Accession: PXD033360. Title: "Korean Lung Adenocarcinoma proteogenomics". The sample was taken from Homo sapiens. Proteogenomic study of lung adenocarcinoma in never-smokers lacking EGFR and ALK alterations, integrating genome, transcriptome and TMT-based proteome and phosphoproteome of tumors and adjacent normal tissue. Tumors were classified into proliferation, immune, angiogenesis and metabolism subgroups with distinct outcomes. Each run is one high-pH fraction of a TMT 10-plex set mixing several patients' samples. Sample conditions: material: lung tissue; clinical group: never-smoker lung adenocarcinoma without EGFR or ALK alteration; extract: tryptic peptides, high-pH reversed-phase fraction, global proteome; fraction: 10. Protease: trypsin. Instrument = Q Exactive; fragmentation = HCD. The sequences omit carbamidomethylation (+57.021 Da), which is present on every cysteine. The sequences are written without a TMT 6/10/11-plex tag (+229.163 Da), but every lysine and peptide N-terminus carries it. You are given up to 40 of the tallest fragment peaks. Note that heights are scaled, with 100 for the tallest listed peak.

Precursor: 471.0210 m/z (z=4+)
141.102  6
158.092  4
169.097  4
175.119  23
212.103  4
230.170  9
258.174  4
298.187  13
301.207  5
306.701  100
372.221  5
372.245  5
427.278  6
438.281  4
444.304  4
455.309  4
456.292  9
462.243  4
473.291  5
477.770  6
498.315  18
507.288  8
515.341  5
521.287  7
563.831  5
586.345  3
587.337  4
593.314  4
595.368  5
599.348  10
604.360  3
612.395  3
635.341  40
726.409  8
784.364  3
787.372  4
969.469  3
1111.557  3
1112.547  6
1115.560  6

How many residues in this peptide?
Residues: 15.

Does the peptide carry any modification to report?
The answer is no.

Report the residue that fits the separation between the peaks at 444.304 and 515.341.
Delta = 71.037; match: alanine (A) (residue mass 71.037).

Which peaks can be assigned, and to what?
141.10: PA-CO internal, 158.09: y1-NH3, 169.10: PA internal, 175.12: y1, 212.10: PN internal, 230.17: whole tag, 258.17: y4++, 298.19: y5-NH3++, 301.21: b1, 306.70: y5++, 372.22: b5++, 372.25: b2, 427.28: y3-NH3, 438.28: PALR internal, 444.30: y3, 473.29: b3, 477.77: b7++, 498.32: y4-NH3, 515.34: y4, 521.29: b8++, 587.34: b4, 595.37: y5-NH3, 612.40: y5, 635.34: b10++, 726.41: b5-NH3

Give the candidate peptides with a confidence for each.
AATNRPNSIDPALRR
Confidence: 99%

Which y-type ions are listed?
y1, y3, y4 and y5.

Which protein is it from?
Transitional endoplasmic reticulum ATPase (VCP, P55072), residues 345 to 359.

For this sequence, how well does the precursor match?
Calculated m/z: 471.0209; error: +0.3 ppm.

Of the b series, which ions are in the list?
b1, b2, b3, b4, b5, b7, b8 and b10.